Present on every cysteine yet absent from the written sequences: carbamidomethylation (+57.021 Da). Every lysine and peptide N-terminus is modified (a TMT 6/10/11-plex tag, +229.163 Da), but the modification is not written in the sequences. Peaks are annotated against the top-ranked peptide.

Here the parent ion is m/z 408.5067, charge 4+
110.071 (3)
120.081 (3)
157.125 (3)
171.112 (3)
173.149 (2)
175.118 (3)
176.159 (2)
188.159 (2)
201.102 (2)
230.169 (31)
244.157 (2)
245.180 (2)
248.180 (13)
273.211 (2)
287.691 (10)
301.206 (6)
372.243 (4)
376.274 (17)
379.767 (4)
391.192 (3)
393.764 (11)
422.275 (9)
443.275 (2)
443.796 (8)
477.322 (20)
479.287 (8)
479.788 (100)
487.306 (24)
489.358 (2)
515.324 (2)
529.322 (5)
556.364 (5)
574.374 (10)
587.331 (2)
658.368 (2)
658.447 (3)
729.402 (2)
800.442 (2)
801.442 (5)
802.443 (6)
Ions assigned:
y1 +K: 376.27
y2 +T: 477.32
y3 +P: 574.37
y3^2: 287.69
b1 +A: 301.21
b2 +A: 372.24
b4^2 +GK: 393.76
b5^2 +G: 422.28
b6^2 +D: 479.79
b7^2 +V: 529.32
y3-H2O: 556.36
a1: 273.21
int(GKGD): 587.33
tag ion: 230.17
Suggested sequence: AAGKGDVPTK - 99%
Modified residues: only the fixed ones
Elemental formula: C64[13C]12H130N15[15N]3O20
Monoisotopic mass: 1630.0022 Da
Error: -2.8 ppm
Intensity explained: 68%
Observed mass: 1629.998 Da
Residues whose order the peaks leave open: G3-K4

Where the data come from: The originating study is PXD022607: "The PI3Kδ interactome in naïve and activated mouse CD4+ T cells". Origin (species): Mus musculus. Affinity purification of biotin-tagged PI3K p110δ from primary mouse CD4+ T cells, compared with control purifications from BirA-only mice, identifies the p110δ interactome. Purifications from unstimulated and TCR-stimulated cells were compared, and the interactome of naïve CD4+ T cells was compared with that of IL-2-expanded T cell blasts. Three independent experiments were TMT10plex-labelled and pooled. Recorded for this sample: material: CD4+ T cell blasts; extract: streptavidin affinity purification; mixed: p110δ-AviTag vs control pull-down, unstimulated vs TCR-stimulated. The peptides come from proteins digested with trypsin. Acquisition: HCD on Q Exactive Plus.